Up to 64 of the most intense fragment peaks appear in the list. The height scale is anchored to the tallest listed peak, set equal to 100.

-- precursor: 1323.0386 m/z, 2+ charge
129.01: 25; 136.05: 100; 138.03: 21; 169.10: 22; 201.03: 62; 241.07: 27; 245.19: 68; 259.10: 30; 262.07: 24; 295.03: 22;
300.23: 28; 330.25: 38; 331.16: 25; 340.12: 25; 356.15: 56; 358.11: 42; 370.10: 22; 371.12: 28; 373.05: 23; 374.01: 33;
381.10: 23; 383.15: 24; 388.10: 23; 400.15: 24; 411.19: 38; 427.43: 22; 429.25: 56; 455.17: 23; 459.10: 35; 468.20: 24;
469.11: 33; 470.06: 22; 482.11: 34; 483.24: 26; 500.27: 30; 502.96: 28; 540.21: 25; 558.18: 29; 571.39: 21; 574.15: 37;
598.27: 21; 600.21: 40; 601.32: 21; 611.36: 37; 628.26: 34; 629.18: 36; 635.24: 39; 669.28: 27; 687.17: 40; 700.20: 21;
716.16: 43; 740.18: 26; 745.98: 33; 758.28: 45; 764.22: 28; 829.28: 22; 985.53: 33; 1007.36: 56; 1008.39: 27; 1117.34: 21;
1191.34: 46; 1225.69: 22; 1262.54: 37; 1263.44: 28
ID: AEEEDLAAVPFLAS(+79.97)DNEEEEDDK
How sure: 0.99
Modified residues: phosphorylation on S14 | Chemical formula: C107H162N25O51P | Monoisotopic mass: 2644.0589 Da | Precursor error: +1.4 ppm | Bonds covered: 10 of 22 | From protein: E3 ubiquitin-protein ligase HERC2 (Herc2, Q4U2R1) | Location: 2916-2938 | Protein's organism: Mus musculus | Residues whose order the peaks leave open: A1-E2, V9-D15, N16-E17, E19-D21, D22-K23
Peaks accounted for:
y1-H2O+: 129.01
b2+: 201.03
y2+: 262.07
b4+: 459.10
b5+: 574.15
y5+: 635.24
b6-H2O+: 669.28
b6+: 687.17
b7-H2O+: 740.18
b7+: 758.28
y6+: 764.22
b8+: 829.28
y8+: 1007.36
y8+ iso1: 1008.39
y10-H3PO4+: 1191.34

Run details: This one is from Mus musculus. Acquired on Orbitrap Fusion Lumos. Fragment tolerance: 0.5 m/z.